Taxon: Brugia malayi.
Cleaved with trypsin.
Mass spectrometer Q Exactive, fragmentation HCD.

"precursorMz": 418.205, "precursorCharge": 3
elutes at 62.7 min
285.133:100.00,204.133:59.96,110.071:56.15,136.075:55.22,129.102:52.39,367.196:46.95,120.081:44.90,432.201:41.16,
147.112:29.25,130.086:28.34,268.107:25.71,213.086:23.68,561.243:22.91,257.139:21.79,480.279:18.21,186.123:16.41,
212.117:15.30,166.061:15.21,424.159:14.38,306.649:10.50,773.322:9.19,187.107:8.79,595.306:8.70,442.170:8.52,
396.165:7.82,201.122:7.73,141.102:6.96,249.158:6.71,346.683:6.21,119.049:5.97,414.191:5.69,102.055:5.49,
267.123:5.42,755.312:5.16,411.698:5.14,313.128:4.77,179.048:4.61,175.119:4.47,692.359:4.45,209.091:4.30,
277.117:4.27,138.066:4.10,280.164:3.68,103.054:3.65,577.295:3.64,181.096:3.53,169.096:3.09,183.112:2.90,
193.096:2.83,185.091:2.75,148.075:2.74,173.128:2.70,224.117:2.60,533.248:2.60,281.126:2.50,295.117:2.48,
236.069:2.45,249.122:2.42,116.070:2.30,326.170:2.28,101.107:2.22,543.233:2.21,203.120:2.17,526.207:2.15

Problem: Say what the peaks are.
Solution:
147.112 y(1) +K
204.133 y(2) +G
367.196 y(3) +Y
480.279 y(4) +L
595.306 y(5) +D
692.359 y(6) +P
346.683 y(6)²⁺
285.133 b(2) +FH
432.201 b(3) +F
561.243 b(4) +E
281.126 b(4)²⁺
773.322 b(6) +PD
129.102 y(1)-H2O
130.086 y(1)-NH3
186.123 y(2)-H2O
187.107 y(2)-NH3
577.295 y(5)-H2O
267.123 b(2)-H2O
414.191 b(3)-H2O
543.233 b(4)-H2O
755.312 b(6)-H2O
257.139 a(2)
533.248 a(4)
185.091 internal PD-CO
213.086 internal PD
249.122 internal FE-CO
277.117 internal FE
326.170 internal PDL
101.107 Imm-K
102.055 Imm-E
110.071 Imm-H
120.081 Imm-F
136.075 Imm-Y

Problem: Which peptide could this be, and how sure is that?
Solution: FHFEPDLYGK
P(correct): 99%

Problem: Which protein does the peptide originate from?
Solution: Glutathione peroxidase (Bm5237, A0A4E9FJY0), residues 110 to 119.

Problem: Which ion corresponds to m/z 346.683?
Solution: That peak, m/z 346.683, is y(6)²⁺: the last 6 residues (PDLYGK), charge 2+.

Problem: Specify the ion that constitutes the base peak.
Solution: Identity of m/z 285.133: b(2) - the first 2 residues (FH), charge 1+.

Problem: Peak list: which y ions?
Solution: y1, y2, y3, y4, y5 and y6.